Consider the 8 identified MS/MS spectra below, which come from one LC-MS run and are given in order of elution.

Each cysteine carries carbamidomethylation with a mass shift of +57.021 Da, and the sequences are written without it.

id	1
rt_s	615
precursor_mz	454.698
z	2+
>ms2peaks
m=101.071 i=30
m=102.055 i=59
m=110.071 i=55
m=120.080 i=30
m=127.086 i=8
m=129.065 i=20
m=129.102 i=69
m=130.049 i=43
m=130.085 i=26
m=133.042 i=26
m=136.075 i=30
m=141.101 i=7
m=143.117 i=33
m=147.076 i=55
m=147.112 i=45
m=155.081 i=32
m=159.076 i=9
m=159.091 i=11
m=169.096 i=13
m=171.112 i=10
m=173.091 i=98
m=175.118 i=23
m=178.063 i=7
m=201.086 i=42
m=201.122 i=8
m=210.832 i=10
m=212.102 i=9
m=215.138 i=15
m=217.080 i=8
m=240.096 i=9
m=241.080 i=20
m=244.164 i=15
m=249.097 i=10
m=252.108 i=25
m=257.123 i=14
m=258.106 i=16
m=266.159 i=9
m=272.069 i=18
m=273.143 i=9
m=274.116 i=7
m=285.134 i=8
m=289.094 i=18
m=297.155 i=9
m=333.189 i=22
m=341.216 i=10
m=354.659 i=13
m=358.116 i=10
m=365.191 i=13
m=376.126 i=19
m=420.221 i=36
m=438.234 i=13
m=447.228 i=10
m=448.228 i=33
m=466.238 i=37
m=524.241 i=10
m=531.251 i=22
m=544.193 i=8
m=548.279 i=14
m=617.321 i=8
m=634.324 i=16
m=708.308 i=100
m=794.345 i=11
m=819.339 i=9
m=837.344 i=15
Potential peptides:
#1 AECQSWK	secure
Neutral mass: 907.381 Da
Peptide ends: one end was not made by the enzyme
Peak labels: 101.071 = immonium Q | 102.055 = immonium E | 129.102 = y1-H2O | 130.085 = y1-NH3 | 133.042 = immonium C(cam) | 147.112 = y1 | 159.091 = immonium W | 173.091 = a2 | 201.086 = b2 | 333.189 = y2 | 354.659 = y5^2+ | 358.116 = internal-CQS-H2O | 376.126 = internal-CQS | 420.221 = y3 | 531.251 = y4-NH3 | 548.279 = y4 | 708.308 = y5 | 819.339 = y6-H2O | 837.344 = y6

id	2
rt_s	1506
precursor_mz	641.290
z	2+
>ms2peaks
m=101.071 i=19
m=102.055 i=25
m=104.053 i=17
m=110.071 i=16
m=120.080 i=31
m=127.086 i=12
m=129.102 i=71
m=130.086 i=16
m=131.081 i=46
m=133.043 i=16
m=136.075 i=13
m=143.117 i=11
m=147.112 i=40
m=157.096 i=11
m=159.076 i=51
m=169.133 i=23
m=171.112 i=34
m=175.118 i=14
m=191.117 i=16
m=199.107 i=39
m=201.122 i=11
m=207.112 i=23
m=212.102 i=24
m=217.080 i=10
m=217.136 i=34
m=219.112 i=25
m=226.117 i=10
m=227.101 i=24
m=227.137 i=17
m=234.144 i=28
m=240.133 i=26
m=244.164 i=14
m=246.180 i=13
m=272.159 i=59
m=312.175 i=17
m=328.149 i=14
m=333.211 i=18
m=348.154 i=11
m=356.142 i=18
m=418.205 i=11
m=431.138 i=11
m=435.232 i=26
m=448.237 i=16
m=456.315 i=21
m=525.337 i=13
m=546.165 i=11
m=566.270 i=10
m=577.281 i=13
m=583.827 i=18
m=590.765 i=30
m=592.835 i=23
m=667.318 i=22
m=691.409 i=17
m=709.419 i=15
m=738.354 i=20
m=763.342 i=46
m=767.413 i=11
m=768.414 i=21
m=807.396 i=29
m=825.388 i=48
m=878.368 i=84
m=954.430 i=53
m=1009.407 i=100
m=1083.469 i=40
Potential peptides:
#1 SAIMDGEEDVSK selected as M+1	secure
Neutral mass: 1280.565 Da (M+1 peak)
Peak labels: 102.055 = immonium E | 104.053 = immonium M | 129.102 = y1-H2O | 130.086 = y1-NH3 | 131.081 = a2 | 147.112 = y1 | 159.076 = b2 | 234.144 = y2 | 244.164 = a3 | 272.159 = b3 | 333.211 = y3 | 431.138 = internal-DGEE | 448.237 = y4 | 577.281 = y5 | 763.342 = y7 | 878.368 = y8 | 1009.407 = y9

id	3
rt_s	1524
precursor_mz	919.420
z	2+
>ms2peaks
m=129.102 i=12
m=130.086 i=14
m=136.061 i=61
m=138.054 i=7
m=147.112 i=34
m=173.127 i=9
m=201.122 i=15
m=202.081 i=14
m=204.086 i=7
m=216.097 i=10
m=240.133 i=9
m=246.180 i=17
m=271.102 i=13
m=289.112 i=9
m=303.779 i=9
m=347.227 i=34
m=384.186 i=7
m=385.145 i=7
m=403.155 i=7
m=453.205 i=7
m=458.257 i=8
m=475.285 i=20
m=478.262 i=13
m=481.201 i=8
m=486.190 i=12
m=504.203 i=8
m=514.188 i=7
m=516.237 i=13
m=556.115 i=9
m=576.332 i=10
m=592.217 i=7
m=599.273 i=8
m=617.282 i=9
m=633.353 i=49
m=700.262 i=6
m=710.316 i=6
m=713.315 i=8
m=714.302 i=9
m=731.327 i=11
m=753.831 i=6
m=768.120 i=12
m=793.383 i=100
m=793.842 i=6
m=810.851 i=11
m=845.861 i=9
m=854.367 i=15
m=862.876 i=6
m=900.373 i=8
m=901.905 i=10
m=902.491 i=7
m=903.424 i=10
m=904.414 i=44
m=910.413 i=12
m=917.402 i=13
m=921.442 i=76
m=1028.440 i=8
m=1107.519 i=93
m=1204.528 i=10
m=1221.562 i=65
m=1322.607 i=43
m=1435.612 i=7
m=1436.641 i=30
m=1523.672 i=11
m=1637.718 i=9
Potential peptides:
#1 ISGGSNTNWQCGTQTVK	probable
Neutral mass: 1836.825 Da
Peptide ends: one end was not made by the enzyme
Peak labels: 129.102 = y1-H2O | 130.086 = y1-NH3 | 147.112 = y1 | 173.127 = a2 | 201.122 = b2 | 202.081 = internal-SN | 216.097 = internal-NT | 240.133 = b3-H2O | 246.180 = y2 | 289.112 = internal-SGGS | 347.227 = y3 | 384.186 = b5-H2O | 458.257 = y4-NH3 | 475.285 = y4 | 516.237 = b6 | 576.332 = y5 | 599.273 = b7-H2O | 617.282 = b7 | 633.353 = y6 | 710.316 = y12-NH3^2+ | 713.315 = b8-H2O | 714.302 = b8-NH3 | 731.327 = b8 | 753.831 = y13-NH3^2+ | 793.383 = y7 | 810.851 = y15-NH3^2+ | 854.367 = y16-NH3^2+ | 862.876 = y16^2+ | 900.373 = b9-NH3 | 903.424 = y8-H2O | 904.414 = y8-NH3 | 910.413 = parent-H2O^2+ | 917.402 = b9 | 921.442 = y8 | 1028.440 = b10-NH3 | 1107.519 = y9 | 1204.528 = y10-NH3 | 1221.562 = y10 | 1322.607 = y11 | 1436.641 = y12 | 1523.672 = y13 | 1637.718 = y15

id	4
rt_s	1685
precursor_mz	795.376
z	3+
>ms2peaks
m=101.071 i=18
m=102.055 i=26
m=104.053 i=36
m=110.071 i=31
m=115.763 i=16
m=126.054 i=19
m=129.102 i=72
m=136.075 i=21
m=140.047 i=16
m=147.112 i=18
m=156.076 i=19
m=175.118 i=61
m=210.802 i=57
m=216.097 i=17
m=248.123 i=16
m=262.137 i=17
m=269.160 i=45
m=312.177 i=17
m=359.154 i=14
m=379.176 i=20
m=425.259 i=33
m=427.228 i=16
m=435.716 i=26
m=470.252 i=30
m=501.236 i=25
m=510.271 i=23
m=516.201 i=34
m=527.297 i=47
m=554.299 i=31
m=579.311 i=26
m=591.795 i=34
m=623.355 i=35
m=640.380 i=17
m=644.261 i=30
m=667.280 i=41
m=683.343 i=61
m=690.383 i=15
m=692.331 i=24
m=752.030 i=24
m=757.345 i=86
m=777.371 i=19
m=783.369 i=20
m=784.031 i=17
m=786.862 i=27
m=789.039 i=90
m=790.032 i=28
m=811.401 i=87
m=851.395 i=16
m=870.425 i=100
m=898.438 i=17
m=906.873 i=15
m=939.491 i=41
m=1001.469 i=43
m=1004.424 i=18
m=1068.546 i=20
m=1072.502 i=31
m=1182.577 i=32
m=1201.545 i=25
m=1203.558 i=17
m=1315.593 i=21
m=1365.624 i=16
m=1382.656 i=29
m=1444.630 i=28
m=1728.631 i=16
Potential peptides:
#1 ERDDQLLMAENEKQEELHR selected as M+1	secure
Neutral mass: 2383.106 Da (M+1 peak)
Peak labels: 101.071 = immonium Q | 102.055 = a1 | 104.053 = immonium M | 110.071 = immonium H | 175.118 = y1 | 312.177 = y2 | 379.176 = b6^2+ | 425.259 = y3 | 435.716 = b7^2+ | 470.252 = y7^2+ | 501.236 = b8^2+ | 516.201 = b4 | 554.299 = y4 | 591.795 = y9^2+ | 644.261 = b5 | 683.343 = y5 | 752.030 = y18^3+ | 757.345 = b6 | 786.862 = b13^2+ | 789.039 = parent-H2O^3+ | 811.401 = y6 | 870.425 = b7 | 939.491 = y7 | 1001.469 = b8 | 1068.546 = y8 | 1072.502 = b9 | 1182.577 = y9 | 1201.545 = b10 | 1315.593 = b11 | 1365.624 = y11-NH3 | 1382.656 = y11 | 1444.630 = b12

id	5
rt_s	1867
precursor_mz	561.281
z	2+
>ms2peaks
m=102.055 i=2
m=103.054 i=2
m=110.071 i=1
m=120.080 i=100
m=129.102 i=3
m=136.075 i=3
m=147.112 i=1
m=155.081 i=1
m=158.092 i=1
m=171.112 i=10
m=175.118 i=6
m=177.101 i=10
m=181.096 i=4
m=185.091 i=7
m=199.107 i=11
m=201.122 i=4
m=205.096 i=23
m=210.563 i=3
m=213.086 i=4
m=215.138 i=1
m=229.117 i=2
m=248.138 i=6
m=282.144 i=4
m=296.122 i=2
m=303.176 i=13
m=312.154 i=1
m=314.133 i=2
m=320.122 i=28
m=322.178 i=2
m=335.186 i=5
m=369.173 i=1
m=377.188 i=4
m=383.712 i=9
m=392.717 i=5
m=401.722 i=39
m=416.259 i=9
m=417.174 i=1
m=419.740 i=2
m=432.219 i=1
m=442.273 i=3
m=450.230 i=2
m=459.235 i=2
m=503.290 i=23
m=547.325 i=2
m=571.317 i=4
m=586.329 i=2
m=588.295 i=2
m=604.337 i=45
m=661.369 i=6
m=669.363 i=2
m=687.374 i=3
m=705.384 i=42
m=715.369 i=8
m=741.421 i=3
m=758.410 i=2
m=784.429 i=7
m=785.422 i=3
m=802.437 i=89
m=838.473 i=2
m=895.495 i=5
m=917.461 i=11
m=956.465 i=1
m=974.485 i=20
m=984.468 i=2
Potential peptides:
#1 FGDPTTSLGAR	secure
Neutral mass: 1120.547 Da
Peptide ends: one end was not made by the enzyme
Peak labels: 120.080 = immonium F | 158.092 = y1-NH3 | 171.112 = internal-LG | 175.118 = y1 | 177.101 = a2 | 181.096 = internal-PT-H2O | 185.091 = internal-DP-CO | 199.107 = internal-PT | 201.122 = internal-SL | 205.096 = b2 | 213.086 = internal-DP | 296.122 = internal-DPT-H2O | 303.176 = y3 | 314.133 = internal-DPT | 320.122 = b3 | 392.717 = y8-H2O^2+ | 401.722 = y8^2+ | 416.259 = y4 | 417.174 = b4 | 450.230 = y9-H2O^2+ | 459.235 = y9^2+ | 503.290 = y5 | 586.329 = y6-H2O | 604.337 = y6 | 687.374 = y7-H2O | 705.384 = y7 | 784.429 = y8-H2O | 802.437 = y8 | 917.461 = y9 | 956.465 = y10-H2O | 974.485 = y10

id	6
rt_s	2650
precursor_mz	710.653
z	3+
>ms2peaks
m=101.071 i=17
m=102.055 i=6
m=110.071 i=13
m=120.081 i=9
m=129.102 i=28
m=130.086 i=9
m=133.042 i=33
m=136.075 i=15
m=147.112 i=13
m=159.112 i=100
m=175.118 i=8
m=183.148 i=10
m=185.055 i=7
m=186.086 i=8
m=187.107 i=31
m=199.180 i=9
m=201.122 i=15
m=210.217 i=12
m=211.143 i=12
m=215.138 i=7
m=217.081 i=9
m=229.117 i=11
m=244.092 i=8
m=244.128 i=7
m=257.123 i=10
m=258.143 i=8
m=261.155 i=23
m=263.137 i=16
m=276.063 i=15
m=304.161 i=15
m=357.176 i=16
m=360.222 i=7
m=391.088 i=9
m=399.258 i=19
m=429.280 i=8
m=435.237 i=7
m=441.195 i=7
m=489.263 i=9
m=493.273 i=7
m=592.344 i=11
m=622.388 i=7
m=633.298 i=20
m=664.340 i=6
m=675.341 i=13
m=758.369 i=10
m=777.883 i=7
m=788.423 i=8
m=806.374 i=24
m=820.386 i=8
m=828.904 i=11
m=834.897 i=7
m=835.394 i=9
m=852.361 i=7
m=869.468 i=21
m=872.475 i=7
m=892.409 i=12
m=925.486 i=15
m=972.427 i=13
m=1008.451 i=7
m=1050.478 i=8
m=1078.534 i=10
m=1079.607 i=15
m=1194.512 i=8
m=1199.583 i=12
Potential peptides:
#1 SVCDDGEQNSIHLWEVNK	secure
Neutral mass: 2128.937 Da
Peptide ends: one end was not made by the enzyme
Peak labels: 101.071 = immonium Q | 102.055 = immonium E | 110.071 = immonium H | 129.102 = y1-H2O | 130.086 = y1-NH3 | 133.042 = immonium C(cam) | 147.112 = y1 | 159.112 = a2 | 187.107 = b2 | 244.128 = y2-NH3 | 261.155 = y2 | 360.222 = y3 | 391.088 = internal-CDD | 489.263 = y4 | 675.341 = y5 | 788.423 = y6 | 834.897 = y14^2+ | 835.394 = y14^2+ M+1 | 892.409 = y15^2+ | 925.486 = y7 | 972.427 = y16^2+

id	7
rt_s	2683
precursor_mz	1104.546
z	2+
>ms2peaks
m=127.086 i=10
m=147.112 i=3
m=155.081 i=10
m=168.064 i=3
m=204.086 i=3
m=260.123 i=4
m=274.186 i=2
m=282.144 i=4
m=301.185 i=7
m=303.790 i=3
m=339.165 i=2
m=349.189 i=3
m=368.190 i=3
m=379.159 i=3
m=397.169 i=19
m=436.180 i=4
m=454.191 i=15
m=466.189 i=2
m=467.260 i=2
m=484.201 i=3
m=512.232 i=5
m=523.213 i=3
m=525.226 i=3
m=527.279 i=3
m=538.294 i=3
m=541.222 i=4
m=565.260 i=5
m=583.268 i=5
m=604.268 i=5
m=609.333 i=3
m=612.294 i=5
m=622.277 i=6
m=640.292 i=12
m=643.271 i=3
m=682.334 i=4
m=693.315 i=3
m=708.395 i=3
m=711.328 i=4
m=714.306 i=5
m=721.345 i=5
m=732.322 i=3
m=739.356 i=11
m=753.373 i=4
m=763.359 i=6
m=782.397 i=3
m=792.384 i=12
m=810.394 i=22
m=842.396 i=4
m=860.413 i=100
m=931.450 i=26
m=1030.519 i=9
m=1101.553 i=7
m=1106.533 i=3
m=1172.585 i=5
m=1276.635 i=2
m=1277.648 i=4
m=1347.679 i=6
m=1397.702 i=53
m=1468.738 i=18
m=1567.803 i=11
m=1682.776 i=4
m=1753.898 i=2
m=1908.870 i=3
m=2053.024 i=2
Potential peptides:
#1 GPPSDSVVAPQAAVAPPTSEMAK selected as M+1	secure
Neutral mass: 2207.077 Da (M+1 peak)
Peak labels: 127.086 = a2 | 147.112 = y1 | 155.081 = b2 | 282.144 = internal-PPS | 339.165 = b4 | 349.189 = y3 | 368.190 = internal-APQA | 397.169 = internal-PPSD | 436.180 = b5-H2O | 454.191 = b5 | 467.260 = internal-PQAAV | 484.201 = internal-PPSDS | 512.232 = internal-PPTSE | 523.213 = b6-H2O | 538.294 = internal-PQAAVA | 541.222 = b6 | 565.260 = y5 | 583.268 = internal-PPSDSV | 612.294 = a7 | 622.277 = b7-H2O | 640.292 = b7 | 643.271 = internal-PPTSEM | 721.345 = b8-H2O | 739.356 = b8 | 763.359 = y7 | 782.397 = a9 | 792.384 = b9-H2O | 810.394 = b9 | 842.396 = y8-H2O | 860.413 = y8 | 931.450 = y9 | 1030.519 = y10 | 1101.553 = y11 | 1106.533 = b12 | 1172.585 = y12 | 1276.635 = b14 | 1277.648 = b14 M+1 | 1347.679 = b15 | 1397.702 = y14 | 1468.738 = y15 | 1567.803 = y16 | 1753.898 = y18 | 2053.024 = y21

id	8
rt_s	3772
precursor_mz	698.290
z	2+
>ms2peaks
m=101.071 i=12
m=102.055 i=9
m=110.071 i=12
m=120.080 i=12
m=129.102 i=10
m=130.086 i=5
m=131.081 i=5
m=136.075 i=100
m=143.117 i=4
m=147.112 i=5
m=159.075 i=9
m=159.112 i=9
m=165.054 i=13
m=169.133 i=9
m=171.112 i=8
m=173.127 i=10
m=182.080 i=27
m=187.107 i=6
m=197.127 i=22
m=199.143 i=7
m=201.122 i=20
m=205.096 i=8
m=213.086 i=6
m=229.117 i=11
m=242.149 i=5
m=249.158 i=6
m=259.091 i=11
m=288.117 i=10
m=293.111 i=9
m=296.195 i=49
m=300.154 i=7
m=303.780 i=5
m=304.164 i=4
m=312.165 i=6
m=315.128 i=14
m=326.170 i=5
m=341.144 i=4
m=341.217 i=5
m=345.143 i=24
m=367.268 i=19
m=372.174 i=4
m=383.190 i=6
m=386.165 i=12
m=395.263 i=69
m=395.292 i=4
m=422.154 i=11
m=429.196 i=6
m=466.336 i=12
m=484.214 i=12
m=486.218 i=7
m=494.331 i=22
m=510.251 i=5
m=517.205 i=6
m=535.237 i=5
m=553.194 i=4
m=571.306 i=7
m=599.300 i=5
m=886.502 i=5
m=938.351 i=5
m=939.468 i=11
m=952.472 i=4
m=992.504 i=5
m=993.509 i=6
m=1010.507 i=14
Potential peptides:
#1 ADQAMYEELYY	probable
Neutral mass: 1394.565 Da
Peptide ends: one end was not made by the enzyme
Peak labels: 101.071 = immonium Q | 102.055 = immonium E | 136.075 = immonium Y | 159.075 = a2 | 182.080 = y1 | 315.128 = b3 | 345.143 = y2 | 372.174 = internal-EEL | 386.165 = b4 | 422.154 = internal-YEE | 517.205 = b5 | 535.237 = internal-YEEL | 553.194 = internal-MYEE | 938.351 = b8

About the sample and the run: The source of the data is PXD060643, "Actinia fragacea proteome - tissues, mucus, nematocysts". Sampled organism(s): Actinia fragacea. Enzymatic digestion was performed using trypsin. The instrument in this experiment was Q Exactive HF; ions were fragmented by HCD.